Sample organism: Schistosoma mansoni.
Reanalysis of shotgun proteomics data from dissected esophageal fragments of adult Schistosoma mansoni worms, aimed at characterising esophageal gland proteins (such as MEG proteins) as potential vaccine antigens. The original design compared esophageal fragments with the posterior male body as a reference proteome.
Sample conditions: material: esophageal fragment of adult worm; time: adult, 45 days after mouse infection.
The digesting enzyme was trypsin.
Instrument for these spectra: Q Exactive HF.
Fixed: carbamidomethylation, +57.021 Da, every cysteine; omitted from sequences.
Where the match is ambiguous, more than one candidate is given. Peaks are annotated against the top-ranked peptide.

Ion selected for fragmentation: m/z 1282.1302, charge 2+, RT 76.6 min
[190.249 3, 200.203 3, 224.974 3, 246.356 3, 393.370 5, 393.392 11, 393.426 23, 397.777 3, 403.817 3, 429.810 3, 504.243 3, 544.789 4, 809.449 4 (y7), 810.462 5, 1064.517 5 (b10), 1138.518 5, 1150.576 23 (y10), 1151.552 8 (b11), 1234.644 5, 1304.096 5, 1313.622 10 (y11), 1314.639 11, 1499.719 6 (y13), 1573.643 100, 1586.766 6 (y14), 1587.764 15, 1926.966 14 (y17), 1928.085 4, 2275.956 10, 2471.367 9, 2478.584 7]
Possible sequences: {"SDGYTILNISSVYPEDTGIYTVR": "90%"}
Backbone bonds with an ion: 7 of 22 | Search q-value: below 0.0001